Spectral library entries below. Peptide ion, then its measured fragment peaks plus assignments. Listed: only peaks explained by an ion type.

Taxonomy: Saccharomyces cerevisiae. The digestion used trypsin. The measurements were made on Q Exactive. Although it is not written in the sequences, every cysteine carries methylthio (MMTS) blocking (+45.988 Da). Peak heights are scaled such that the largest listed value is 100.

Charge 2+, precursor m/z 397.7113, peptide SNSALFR
-----
(86.097,100) (Imm-L/I)
(593.338,76) (y5)
(435.270,72) (y3)
(60.045,55) (a1)
(175.118,47) (y1)
(202.081,38) (b2)
(506.307,31) (y4)
(157.133,26) (internal AL-28)
(322.186,23) (y2)
(185.055,20) (b2-17)
(120.080,18) (Imm-F)
(271.103,15) (b3-18)
(87.055,15) (Imm-N)
(305.158,13) (y2-17)
(158.092,13) (y1-17)
(272.086,11) (b3-17)
(174.086,9) (a2)
(343.124,8) (b4-17)
(184.071,7) (b2-18)
(575.333,6) (y5-18)
(345.681,4) (y6-17^2)
(345.187,4) (y6-18^2)
(418.241,3) (y3-17)
(261.159,3) (internal LF)
(690.356,3) (y6-17)
(185.128,3) (internal AL)
-----
How sure: 0.99

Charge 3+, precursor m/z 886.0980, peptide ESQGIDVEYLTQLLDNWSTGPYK
-----
(1067.473,100) (y9)
(1180.560,96) (y10)
(199.180,67) (internal LL-28)
(652.322,58) (y6)
(384.151,57) (b4-18)
(464.247,50) (y4)
(565.294,45) (y5)
(838.406,43) (y7)
(952.451,40) (y8)
(1293.638,39) (y11)
(327.129,38) (b3-18)
(407.226,34) (y3)
(230.113,33) (internal TQ)
(858.382,29) (b8)
(497.232,15) (b5-18)
(1021.444,15) (b9)
(343.196,14) (internal LTQ)
(729.340,14) (b7)
(1522.752,13) (y13)
(1421.711,12) (y12)
(355.231,12) (internal QLL)
(507.204,12) (internal DVEY)
(1404.667,11) (y12-17)
(1163.541,11) (y10-17)
(227.174,11) (internal LL)
(344.144,11) (internal DVE)
(612.252,11) (b6-18)
(1217.582,10) (b11-18)
(212.102,10) (internal TQ-18)
(840.367,10) (b8-18)
(711.326,9) (b7-18)
-----
How sure: 0.99

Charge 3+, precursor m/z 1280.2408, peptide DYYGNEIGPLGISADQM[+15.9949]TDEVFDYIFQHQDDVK
-----
(1016.476,100) (y8)
(742.261,96) (b6)
(741.348,88) (y6)
(1292.627,59) (b12)
(1129.560,46) (y9)
(1555.710,44) (y12+i)
(464.175,42) (internal YGNE)
(279.097,41) (b2)
(1554.717,39) (y12)
(604.291,37) (y5)
(725.243,29) (b6-17)
(596.198,28) (b5-17)
(301.114,19) (internal GNE)
(869.409,19) (y7)
(1407.656,19) (y11)
(855.346,18) (b7)
(1492.693,18) (y26^2)
(1274.564,16) (prec-17^3)
(724.255,16) (b6-18)
(442.161,16) (b3)
(1998.873,15) (y16)
(335.135,15) (internal YGN)
(838.331,13) (b7-17)
(837.342,13) (b7-18)
(912.367,13) (b8)
(1432.688,12) (b14-18)
(1782.813,12) (y14)
(1653.780,12) (y13)
(499.181,10) (b4)
(361.206,10) (y3)
-----
How sure: 0.99